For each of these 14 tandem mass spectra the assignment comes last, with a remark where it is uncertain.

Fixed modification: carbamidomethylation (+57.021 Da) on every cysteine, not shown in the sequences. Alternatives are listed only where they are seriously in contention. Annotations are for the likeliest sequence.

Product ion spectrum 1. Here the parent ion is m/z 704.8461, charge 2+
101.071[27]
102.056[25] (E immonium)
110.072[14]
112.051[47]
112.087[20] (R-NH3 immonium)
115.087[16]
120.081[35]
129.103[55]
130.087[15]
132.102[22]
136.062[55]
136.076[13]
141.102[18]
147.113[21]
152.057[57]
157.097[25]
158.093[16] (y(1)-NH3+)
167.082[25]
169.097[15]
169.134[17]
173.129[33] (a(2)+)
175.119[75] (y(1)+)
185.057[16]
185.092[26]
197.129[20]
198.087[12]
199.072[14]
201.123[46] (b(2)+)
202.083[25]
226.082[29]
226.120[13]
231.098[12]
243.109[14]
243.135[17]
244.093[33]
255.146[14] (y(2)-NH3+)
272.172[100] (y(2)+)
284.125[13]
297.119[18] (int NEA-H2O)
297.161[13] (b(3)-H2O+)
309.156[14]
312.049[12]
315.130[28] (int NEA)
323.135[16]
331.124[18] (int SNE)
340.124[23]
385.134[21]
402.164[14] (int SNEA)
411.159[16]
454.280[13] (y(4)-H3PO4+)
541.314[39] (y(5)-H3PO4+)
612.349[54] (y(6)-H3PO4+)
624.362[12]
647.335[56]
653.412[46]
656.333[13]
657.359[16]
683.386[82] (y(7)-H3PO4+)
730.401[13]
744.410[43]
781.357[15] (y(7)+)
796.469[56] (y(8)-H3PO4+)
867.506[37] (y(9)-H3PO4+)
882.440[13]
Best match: LSNEALAASLS[+79.9663]PR, 90%; alternatively LSNEALAAS[+79.9663]LSPR, 5%
Modified residues: phosphorylation on S11; Matched intensity: 41%; Cleavages seen: 4 of 12; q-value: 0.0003; Neutral mass: 1407.678 Da; Order not fixed by the main ion series: L1-S2, N3-L6, A7-S11

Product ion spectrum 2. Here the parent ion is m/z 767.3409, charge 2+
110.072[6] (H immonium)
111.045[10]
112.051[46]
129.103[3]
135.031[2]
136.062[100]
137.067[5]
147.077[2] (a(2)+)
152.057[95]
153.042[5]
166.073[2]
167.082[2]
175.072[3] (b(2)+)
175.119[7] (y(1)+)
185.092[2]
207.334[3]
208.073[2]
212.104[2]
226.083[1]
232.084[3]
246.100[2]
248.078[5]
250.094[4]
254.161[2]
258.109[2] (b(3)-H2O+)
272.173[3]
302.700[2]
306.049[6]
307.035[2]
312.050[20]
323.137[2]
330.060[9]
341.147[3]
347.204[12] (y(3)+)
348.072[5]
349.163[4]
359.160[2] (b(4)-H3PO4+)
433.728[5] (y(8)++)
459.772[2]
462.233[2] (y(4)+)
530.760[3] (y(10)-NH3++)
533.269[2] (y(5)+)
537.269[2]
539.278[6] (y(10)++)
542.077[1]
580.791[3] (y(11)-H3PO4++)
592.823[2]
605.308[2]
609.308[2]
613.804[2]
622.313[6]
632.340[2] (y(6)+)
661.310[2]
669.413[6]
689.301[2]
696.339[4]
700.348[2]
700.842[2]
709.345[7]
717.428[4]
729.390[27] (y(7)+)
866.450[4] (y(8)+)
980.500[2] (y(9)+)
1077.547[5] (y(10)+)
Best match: SSTT[+79.9663]PNHPVADATR, 85%; alternatively SST[+79.9663]TPNHPVADATR, 10%
Modified residues: phosphorylation on T4; Matched intensity: 19%; Cleavages seen: 10 of 13; Neutral mass: 1532.667 Da; Order not fixed by the main ion series: T3-T4, A12-T13

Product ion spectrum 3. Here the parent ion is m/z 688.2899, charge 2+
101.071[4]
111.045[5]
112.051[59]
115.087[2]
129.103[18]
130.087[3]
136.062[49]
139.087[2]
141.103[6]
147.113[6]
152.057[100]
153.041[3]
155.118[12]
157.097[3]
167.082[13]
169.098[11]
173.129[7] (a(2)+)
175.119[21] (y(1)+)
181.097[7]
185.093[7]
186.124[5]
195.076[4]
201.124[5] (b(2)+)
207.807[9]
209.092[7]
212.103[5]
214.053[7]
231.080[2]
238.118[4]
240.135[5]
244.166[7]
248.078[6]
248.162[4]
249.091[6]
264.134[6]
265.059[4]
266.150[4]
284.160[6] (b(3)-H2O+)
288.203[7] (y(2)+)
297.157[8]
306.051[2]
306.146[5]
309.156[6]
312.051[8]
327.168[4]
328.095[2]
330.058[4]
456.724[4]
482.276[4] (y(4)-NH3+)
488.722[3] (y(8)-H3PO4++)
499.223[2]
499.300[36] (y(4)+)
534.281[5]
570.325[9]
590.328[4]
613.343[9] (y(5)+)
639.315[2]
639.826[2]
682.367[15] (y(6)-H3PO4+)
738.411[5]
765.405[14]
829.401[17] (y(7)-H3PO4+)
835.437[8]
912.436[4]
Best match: LSTM[+15.9949]M[+15.9949]S[+79.9663]NPNLR, 99%
Modified residues: oxidation on M4, oxidation on M5 and phosphorylation on S6; Matched intensity: 21%; Cleavages seen: 5 of 10; Neutral mass: 1374.565 Da; Order not fixed by the main ion series: L1-S2, T3-S6, P8-N9

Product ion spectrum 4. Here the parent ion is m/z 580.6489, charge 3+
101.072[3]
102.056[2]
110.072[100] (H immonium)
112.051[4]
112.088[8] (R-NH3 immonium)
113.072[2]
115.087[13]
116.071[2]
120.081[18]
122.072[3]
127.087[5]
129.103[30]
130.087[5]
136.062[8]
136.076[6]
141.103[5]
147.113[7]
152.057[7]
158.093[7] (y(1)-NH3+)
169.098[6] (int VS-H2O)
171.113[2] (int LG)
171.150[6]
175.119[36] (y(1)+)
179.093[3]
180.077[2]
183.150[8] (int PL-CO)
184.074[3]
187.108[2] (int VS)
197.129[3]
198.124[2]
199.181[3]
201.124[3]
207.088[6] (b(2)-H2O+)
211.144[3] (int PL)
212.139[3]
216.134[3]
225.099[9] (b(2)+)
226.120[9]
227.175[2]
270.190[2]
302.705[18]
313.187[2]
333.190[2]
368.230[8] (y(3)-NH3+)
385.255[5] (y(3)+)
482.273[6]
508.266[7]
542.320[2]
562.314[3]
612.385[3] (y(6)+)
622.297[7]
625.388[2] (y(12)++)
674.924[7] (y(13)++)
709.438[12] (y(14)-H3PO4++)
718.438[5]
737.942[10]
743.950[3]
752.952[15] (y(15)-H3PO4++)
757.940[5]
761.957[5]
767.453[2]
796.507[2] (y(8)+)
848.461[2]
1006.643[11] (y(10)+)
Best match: HSS[+79.9663]VSRPLALGGLPIR, 95%; alternatively HS[+79.9663]SVSRPLALGGLPIR, 5%
Modified residues: phosphorylation on S3; Matched intensity: 50%; Cleavages seen: 8 of 15; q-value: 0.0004; Neutral mass: 1738.925 Da; Order not fixed by the main ion series: H1-S2, S5-R6, P7-L8, A9-L10, G11-L13, P14-I15

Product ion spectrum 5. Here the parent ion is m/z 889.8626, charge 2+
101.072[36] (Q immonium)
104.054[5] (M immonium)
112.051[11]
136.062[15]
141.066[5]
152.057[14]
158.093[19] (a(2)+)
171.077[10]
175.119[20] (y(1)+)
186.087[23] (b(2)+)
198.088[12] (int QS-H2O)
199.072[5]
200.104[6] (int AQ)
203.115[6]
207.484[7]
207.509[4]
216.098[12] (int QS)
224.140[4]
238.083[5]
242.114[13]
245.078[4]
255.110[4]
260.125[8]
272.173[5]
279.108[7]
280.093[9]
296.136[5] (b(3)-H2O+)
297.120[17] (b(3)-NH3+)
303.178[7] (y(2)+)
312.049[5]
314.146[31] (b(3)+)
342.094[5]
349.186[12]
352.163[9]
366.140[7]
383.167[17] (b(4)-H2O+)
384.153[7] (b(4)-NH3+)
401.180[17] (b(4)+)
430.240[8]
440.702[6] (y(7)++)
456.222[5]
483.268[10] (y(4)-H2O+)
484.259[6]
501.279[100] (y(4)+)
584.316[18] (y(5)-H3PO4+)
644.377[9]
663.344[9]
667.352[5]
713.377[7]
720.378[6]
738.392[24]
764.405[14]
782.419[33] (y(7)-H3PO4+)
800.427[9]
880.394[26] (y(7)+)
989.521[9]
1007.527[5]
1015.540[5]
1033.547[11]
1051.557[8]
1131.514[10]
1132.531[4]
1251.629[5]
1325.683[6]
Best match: NAQSMSS[+79.9663]LPTT[+79.9663]PTQR, 50%; alternatively NAQSMS[+79.9663]SLPTT[+79.9663]PTQR, 45%
Neutral mass: 1777.711 Da

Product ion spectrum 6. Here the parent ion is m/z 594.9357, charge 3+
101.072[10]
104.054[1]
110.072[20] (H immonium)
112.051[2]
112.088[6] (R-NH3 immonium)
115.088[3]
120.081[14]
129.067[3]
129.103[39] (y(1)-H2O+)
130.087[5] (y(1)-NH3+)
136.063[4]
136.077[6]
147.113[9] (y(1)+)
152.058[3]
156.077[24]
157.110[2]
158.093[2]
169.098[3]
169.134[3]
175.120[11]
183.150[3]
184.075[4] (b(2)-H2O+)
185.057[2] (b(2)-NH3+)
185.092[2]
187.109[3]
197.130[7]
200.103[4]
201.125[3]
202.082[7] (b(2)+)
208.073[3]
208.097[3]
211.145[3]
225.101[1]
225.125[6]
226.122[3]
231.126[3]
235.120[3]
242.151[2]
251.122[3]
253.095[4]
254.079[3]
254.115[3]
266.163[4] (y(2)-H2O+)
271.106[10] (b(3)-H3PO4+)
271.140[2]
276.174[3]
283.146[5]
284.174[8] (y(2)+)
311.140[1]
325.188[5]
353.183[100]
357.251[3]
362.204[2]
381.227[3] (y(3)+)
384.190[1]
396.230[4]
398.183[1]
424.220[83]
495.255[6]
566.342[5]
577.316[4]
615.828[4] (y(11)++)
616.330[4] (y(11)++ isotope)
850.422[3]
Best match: SNS[+79.9663]PSPSTSSRPHPHK, 80%; alternatively SNSPS[+79.9663]PSTSSRPHPHK, 10%
Neutral mass: 1781.785 Da

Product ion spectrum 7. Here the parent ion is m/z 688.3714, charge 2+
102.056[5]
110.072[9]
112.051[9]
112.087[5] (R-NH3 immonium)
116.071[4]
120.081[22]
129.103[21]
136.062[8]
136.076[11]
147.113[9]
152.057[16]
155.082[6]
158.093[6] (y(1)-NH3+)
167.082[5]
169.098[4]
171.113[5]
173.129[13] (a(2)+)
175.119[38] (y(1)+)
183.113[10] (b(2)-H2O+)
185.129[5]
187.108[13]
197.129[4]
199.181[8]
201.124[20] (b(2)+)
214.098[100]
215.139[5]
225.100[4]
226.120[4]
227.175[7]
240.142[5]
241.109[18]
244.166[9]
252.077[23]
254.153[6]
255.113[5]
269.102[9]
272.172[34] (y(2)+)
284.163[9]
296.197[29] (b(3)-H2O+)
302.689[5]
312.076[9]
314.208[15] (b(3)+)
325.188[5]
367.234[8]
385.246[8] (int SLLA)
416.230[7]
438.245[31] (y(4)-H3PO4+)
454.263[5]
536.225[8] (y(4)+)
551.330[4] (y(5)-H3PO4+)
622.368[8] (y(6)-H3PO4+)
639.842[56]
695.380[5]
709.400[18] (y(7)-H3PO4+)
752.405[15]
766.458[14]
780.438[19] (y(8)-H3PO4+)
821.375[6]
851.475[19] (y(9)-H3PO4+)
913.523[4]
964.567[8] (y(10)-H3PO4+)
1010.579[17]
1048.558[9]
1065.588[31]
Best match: ISLLAASALPS[+79.9663]PR, 99%
Modified residues: phosphorylation on S11; Matched intensity: 34%; Cleavages seen: 5 of 12; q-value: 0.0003; Neutral mass: 1374.728 Da; Order not fixed by the main ion series: I1-S2, L4-L9, P10-S11

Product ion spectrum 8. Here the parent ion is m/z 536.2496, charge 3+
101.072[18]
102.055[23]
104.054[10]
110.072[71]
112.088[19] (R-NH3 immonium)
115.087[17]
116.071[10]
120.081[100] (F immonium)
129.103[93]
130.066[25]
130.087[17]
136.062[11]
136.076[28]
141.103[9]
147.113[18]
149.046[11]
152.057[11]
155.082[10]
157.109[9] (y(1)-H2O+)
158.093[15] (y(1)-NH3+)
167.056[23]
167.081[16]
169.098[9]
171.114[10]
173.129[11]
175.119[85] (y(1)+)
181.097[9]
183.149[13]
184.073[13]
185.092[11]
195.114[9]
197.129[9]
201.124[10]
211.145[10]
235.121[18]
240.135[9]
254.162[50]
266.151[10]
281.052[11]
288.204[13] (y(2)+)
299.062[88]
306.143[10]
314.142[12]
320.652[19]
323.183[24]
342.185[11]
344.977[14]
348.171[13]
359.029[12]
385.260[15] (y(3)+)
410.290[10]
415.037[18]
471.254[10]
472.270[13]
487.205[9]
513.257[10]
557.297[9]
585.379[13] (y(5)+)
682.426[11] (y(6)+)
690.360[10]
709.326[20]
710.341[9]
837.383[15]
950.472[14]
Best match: RFSSS[+79.9663]S[+79.9663]LPSLPLR, 30%; alternatively RFS[+79.9663]SSS[+79.9663]LPSLPLR, 15%; alternatively RFSS[+79.9663]S[+79.9663]SLPSLPLR, 15%; alternatively RFSS[+79.9663]SS[+79.9663]LPSLPLR, 15%
Neutral mass: 1605.727 Da

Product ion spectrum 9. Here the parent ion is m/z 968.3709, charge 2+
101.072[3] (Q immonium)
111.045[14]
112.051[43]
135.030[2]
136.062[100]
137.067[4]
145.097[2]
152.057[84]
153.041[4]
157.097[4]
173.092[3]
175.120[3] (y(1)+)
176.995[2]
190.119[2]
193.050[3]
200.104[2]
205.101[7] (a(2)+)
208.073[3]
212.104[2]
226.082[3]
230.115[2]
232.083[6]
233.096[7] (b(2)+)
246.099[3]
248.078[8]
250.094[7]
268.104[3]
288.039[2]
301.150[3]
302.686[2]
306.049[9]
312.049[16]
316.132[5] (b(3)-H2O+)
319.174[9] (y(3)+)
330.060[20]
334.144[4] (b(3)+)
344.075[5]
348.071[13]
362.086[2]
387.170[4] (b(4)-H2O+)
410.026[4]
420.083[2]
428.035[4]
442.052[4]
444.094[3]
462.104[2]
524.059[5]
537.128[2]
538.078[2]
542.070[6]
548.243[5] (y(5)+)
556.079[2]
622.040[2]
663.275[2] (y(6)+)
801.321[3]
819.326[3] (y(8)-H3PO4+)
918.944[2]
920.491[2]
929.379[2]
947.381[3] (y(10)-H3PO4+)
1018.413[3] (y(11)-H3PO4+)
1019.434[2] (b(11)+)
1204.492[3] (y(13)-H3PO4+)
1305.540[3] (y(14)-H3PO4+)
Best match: TMTAQTGEAGASS[+79.9663]DNDGSR, 45%; alternatively TMTAQTGEAGAS[+79.9663]SDNDGSR, 45%
Neutral mass: 1934.727 Da

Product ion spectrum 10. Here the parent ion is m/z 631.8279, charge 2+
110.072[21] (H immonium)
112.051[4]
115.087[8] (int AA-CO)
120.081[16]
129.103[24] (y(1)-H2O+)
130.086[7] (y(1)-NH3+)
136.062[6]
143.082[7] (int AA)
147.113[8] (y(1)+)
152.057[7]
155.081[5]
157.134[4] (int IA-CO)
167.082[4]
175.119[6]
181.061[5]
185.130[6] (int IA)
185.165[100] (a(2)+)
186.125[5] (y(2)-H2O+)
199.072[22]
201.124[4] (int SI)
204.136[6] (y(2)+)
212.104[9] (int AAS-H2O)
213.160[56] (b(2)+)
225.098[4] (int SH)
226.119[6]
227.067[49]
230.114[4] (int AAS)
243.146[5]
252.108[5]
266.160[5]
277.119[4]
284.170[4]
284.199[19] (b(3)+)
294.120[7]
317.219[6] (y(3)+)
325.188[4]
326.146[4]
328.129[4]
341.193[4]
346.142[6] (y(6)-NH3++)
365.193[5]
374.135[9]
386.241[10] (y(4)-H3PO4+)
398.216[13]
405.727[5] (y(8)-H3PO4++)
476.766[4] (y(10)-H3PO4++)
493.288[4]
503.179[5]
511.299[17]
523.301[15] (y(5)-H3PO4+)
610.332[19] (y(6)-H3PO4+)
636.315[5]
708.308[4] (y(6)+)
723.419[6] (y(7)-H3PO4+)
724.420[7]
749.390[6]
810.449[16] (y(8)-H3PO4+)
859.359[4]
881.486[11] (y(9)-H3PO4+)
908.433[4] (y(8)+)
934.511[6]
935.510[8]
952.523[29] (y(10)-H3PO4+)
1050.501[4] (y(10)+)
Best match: VIAASISHS[+79.9663]LGK, 95%
Modified residues: phosphorylation on S9; Matched intensity: 62%; Cleavages seen: 7 of 11; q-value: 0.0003; Neutral mass: 1261.641 Da; Order not fixed by the main ion series: V1-I2, S5-I6, S7-S9

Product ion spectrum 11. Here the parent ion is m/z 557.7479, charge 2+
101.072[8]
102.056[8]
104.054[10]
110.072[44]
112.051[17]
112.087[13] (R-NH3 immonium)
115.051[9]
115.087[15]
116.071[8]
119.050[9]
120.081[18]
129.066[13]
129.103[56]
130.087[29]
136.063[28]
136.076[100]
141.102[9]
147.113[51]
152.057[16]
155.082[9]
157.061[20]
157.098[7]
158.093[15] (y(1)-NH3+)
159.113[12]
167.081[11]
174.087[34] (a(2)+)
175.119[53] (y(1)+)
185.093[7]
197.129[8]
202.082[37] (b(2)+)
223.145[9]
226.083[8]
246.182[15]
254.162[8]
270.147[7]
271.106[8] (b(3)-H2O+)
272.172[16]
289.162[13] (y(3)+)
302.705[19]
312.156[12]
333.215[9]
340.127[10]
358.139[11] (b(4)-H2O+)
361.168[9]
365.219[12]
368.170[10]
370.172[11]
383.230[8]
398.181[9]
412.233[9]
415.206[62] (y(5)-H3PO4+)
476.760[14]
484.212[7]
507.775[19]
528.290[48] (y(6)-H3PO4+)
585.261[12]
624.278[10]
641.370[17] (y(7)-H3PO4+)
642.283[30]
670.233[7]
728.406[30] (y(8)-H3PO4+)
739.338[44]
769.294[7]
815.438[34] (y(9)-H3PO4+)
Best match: NSSSLLGS[+79.9663]GGR, 99%
Modified residues: phosphorylation on S8; Matched intensity: 30%; Cleavages seen: 3 of 10; Neutral mass: 1113.481 Da; Order not fixed by the main ion series: N1-S2, S3-S8

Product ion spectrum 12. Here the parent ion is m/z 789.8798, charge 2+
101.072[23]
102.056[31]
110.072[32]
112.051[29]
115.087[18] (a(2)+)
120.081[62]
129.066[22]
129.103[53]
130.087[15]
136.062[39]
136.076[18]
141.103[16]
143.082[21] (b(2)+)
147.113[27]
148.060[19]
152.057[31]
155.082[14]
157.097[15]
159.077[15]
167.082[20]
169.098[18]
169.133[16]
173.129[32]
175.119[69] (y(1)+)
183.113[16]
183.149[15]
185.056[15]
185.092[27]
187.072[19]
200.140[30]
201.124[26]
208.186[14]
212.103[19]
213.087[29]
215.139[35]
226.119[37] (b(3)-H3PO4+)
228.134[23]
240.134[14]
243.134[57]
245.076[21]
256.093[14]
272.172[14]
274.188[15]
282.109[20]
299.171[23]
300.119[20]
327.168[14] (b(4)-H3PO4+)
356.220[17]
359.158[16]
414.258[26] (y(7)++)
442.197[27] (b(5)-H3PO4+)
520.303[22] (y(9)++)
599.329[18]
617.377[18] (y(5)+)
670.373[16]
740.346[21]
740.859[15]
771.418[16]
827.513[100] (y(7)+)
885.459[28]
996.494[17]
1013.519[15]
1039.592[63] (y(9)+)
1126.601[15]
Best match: AAT[+79.9663]TDPDPISNIKR, 65%; alternatively AATT[+79.9663]DPDPISNIKR, 30%
Neutral mass: 1577.745 Da

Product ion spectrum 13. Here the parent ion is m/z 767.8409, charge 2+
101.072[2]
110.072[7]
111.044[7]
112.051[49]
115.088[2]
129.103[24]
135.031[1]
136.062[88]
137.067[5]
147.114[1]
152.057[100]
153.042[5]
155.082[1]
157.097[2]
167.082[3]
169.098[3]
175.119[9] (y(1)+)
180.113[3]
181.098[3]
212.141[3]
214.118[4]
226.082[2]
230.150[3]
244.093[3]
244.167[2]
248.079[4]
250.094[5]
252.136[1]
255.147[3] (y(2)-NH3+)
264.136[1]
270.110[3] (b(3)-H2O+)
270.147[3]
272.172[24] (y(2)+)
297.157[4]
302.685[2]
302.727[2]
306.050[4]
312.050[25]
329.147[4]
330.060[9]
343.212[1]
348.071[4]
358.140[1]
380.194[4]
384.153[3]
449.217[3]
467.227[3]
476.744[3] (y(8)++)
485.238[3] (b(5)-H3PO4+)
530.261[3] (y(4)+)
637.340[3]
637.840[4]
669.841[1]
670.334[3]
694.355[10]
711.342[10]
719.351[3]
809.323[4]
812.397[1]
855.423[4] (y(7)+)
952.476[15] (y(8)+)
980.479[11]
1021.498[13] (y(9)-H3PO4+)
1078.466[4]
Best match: EGTKS[+79.9663]PPVEEEPR, 90%
Modified residues: phosphorylation on S5; Matched intensity: 15%; Cleavages seen: 5 of 12; Neutral mass: 1533.667 Da; Order not fixed by the main ion series: E1-S5, P7-E9

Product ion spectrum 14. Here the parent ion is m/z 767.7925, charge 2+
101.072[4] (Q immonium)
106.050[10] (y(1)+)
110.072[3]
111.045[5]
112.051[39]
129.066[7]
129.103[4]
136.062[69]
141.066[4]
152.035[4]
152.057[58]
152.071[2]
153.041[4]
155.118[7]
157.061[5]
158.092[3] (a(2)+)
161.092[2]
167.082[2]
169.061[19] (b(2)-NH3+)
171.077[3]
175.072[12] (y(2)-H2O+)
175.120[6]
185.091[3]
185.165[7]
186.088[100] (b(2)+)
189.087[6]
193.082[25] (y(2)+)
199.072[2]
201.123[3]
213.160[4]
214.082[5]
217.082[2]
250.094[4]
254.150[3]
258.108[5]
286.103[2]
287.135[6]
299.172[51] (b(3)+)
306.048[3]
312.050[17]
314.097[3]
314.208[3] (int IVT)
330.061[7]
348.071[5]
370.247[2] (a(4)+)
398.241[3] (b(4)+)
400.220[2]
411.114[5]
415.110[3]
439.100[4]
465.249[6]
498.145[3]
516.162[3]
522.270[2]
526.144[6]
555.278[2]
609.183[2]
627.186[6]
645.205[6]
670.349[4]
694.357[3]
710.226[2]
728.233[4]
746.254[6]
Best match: GQIVTTES[+79.9663]DDDTSS, 35%; alternatively GQIVTT[+79.9663]ESDDDTSS, 20%; alternatively GQIVTTESDDDT[+79.9663]SS, 15%; alternatively GQIVT[+79.9663]TESDDDTSS, 15%
Neutral mass: 1533.570 Da

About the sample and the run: Sample origin: Neurospora crassa. Digestion protease: trypsin. MS used: Q Exactive.